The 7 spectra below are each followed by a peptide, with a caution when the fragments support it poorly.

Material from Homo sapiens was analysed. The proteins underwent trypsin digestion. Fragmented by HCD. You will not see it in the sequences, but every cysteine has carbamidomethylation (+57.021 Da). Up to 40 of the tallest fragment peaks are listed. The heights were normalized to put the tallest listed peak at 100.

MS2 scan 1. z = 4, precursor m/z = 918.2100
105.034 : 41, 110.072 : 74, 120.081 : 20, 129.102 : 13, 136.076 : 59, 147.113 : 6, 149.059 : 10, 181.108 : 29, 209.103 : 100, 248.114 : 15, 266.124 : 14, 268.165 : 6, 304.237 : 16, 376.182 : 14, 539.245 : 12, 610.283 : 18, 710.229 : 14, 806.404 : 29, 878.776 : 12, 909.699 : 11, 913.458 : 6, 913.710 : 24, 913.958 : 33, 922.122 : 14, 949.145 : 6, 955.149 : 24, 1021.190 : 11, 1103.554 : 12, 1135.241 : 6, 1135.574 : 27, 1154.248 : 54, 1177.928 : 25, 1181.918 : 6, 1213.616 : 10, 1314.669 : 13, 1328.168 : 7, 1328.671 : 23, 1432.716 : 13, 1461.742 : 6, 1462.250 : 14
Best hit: HAGPPVLPRPSSTFN(+0.98)TVSRPQYQDMVPVAYNDK
P(correct): 0.35
Lower-ranked matches: HAGPPVLPRPSSTFNTVSRPQYQ(+0.98)DMVPVAYNDK [0.25]; HAGPPVLPRPSSTFNTVSRPQ(+0.98)YQDMVPVAYNDK [0.25]
The peaks do not settle the modification site.
Protein: E3 ubiquitin-protein ligase HECW2 (HECW2, Q9P2P5) | Residues: 1052-1084
Peak labels, taking the likeliest candidate: 147.113 is y1, 376.182 is y3, 539.245 is y4, 610.283 is y5, 806.404 is y7, 1135.574 is y30+++, 209.103 is b2, 266.124 is b3, 878.776 is b24+++, 1432.716 is b26++, 129.102 is y1-H2O, 248.114 is b3-H2O, 181.108 is a2, 913.710 is parent-H2O++++, 913.958 is parent-NH3++++, 268.165 is internal PVA, 110.072 is imm. H, 120.081 is imm. F, 136.076 is imm. Y

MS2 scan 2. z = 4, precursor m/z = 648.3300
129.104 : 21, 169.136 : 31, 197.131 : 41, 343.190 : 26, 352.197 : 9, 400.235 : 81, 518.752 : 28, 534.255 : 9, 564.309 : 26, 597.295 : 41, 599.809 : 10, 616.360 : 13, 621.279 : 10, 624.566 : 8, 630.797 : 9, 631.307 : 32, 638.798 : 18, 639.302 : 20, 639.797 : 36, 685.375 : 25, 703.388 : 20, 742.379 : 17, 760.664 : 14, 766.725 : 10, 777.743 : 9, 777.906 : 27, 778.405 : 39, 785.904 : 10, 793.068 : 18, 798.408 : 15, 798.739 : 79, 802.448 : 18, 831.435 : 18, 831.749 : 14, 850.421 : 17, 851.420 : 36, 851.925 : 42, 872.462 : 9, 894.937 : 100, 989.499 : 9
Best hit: VPPPPQSVSM(+15.99)AEQLRGEPWFHGK
P(correct): 0.90
PTMs: oxidation on M10 | Elemental formula: C117H176N32O33S | Error: +4.3 ppm | Backbone bonds with an ion: 7 of 22 | Protein: SHC-transforming protein 1 (SHC1, P29353) | Residues: 470-492
Peak labels: 742.379 is y12++, 777.906 is y13++, 851.420 is y14++, 894.937 is y15++, 798.739 is y21+++, 197.131 is b2, 616.360 is b6, 703.388 is b7, 802.448 is b8, 129.104 is y1-H2O, 685.375 is b7-H2O, 872.462 is b9-NH3, 169.136 is a2, 778.405 is y13++ M+1, 851.925 is y14++ M+1

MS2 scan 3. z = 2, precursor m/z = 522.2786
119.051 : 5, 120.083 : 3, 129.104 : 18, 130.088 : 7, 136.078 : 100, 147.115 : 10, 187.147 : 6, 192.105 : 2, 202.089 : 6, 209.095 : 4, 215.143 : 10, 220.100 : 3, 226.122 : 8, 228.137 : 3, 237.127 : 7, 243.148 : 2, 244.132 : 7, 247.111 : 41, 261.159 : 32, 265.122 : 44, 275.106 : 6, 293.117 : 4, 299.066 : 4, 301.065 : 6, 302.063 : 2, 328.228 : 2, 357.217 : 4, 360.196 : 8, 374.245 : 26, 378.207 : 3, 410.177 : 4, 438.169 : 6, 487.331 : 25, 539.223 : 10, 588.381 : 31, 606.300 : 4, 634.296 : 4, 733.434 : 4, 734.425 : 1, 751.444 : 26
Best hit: Q(+0.98)YYTLLNK
P(correct): 0.99
PTMs: deamidation on Q1 | Elemental formula: C49H74N10O15 | Error: +8.7 ppm | Backbone bonds with an ion: 6 of 7 | Protein: Ras GTPase-activating protein-binding protein 2 (G3BP2, Q9UN86) | Residues: 18-25
Peak labels: 147.115 is y1, 261.159 is y2, 374.245 is y3, 487.331 is y4, 588.381 is y5, 751.444 is y6, 293.117 is b2, 129.104 is y1-H2O, 130.088 is y1-NH3, 243.148 is y2-H2O, 244.132 is y2-NH3, 357.217 is y3-NH3, 733.434 is y6-H2O, 734.425 is y6-NH3, 275.106 is b2-H2O, 438.169 is b3-H2O, 539.223 is b4-H2O, 265.122 is a2, 187.147 is internal TL-CO, 215.143 is internal TL, 228.137 is internal LN, 328.228 is internal TLL, 360.196 is internal YTL-H2O, 378.207 is internal YTL, 136.078 is imm. Y

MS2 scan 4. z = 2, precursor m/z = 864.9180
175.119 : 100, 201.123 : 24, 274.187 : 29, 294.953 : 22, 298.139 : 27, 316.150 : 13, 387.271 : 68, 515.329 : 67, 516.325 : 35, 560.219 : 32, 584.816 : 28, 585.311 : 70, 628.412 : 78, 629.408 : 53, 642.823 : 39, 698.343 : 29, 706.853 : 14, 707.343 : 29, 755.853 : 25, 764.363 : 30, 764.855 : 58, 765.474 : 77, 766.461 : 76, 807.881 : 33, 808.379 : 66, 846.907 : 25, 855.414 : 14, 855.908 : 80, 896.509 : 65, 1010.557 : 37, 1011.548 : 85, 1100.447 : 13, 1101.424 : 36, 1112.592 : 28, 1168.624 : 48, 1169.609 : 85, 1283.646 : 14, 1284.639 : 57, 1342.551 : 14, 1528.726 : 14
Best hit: LSDEDGTN(+0.98)MHLQLVR
P(correct): 0.90
PTMs: deamidation on N8 | Elemental formula: C71H117N21O27S | Error: +3.8 ppm | Backbone bonds with an ion: 14 of 14 | Protein: N-terminal EF-hand calcium-binding protein 2 (NECAB2, Q7Z6G3) | Residues: 275-289
Peak labels: 175.119 is y1, 274.187 is y2, 387.271 is y3, 515.329 is y4, 628.412 is y5, 765.474 is y6, 896.509 is y7, 1011.548 is y8, 1112.592 is y9, 1169.609 is y10, 585.311 is y10++, 1284.639 is y11, 642.823 is y11++, 707.343 is y12++, 1528.726 is y13, 764.855 is y13++, 808.379 is y14++, 201.123 is b2, 316.150 is b3, 560.219 is b5, 1101.424 is b10, 1342.551 is b12, 698.343 is y12-H2O++, 755.853 is y13-H2O++, 298.139 is b3-H2O, 855.908 is parent-H2O++

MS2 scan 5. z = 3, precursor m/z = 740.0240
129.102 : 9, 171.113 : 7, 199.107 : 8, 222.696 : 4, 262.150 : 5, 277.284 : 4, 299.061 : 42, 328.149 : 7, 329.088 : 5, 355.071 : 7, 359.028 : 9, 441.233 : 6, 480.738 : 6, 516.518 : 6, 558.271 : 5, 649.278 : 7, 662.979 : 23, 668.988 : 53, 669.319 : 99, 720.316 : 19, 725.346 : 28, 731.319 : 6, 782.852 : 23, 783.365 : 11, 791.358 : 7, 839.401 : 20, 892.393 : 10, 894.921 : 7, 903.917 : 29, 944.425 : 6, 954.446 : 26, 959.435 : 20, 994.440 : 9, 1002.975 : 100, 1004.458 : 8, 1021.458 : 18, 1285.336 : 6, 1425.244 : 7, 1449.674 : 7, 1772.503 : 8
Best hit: (+43.01)-AVPTELDGGSVKETAAEEESR
P(correct): 0.99
PTMs: carbamylation on the N-terminus | Elemental formula: C90H148N26O39 | Error: +4.7 ppm | Backbone bonds with an ion: 12 of 20 | Protein: RNA 5'-monophosphate methyltransferase (BCDIN3D, Q7Z5W3) | Residues: 2-22
Peak labels: 262.150 is y2, 649.278 is y5, 720.316 is y6, 791.358 is y7, 892.393 is y8, 1021.458 is y9, 1449.674 is y14, 725.346 is y14++, 782.852 is y15++, 839.401 is y16++, 903.917 is y17++, 954.446 is y18++, 1002.975 is y19++, 668.988 is y19+++, 894.921 is y17-H2O++, 994.440 is y19-NH3++, 171.113 is internal PT-CO, 199.107 is internal PT, 328.149 is internal PTE, 441.233 is internal PTEL, 669.319 is y19+++ M+1

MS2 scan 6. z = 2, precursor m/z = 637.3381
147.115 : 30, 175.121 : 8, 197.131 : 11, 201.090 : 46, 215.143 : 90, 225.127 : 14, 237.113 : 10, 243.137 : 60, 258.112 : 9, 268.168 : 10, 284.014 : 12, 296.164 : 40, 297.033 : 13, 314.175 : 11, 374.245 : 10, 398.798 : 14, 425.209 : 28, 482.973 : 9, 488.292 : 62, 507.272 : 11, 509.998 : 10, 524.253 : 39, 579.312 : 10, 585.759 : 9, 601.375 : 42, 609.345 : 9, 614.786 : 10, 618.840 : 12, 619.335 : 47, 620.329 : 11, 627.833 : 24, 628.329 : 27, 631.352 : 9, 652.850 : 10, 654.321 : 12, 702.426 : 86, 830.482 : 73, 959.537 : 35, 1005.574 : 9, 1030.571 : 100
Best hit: ELAEQTLNNIK isolated at M+1
P(correct): 0.90
PTMs: none | Elemental formula: C54H93N15O20 | Backbone bonds with an ion: 8 of 10 | Protein: ATP-dependent RNA helicase DDX1 (DDX1, Q92499) | Residues: 297-307
Peak labels: 147.115 is y1, 374.245 is y3, 488.292 is y4, 601.375 is y5, 702.426 is y6, 830.482 is y7, 959.537 is y8, 1030.571 is y9, 243.137 is b2, 314.175 is b3, 507.272 is y9-NH3++, 225.127 is b2-H2O, 296.164 is b3-H2O, 425.209 is b4-H2O, 654.321 is b6-H2O, 215.143 is a2, 201.090 is internal AE, 258.112 is internal EQ

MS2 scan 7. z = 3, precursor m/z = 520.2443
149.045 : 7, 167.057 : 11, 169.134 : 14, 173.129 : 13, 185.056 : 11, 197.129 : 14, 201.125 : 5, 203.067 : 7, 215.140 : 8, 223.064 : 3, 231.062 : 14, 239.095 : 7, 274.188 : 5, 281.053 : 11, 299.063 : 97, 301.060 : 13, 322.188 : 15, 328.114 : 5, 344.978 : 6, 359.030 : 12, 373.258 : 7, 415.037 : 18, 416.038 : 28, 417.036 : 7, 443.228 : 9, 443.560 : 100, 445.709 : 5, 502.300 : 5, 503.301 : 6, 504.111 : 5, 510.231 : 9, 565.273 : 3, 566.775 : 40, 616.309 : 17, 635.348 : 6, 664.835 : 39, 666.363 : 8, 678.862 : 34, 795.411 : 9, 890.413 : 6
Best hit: DDPVLETSHQN(+0.98)FR
P(correct): 0.65
Lower-ranked matches: DDPVLETSHQ(+0.98)NFR [0.35]
The peaks do not settle the modification site.
Protein: Zinc finger protein 202 (ZNF202, O95125) | Residues: 38-50
Peak labels, taking the likeliest candidate: 322.188 is y2, 565.273 is y4, 890.413 is y7, 445.709 is y7++, 510.231 is y8++, 566.775 is y9++, 616.309 is y10++, 664.835 is y11++, 443.560 is y11+++, 231.062 is b2, 328.114 is b3, 203.067 is a2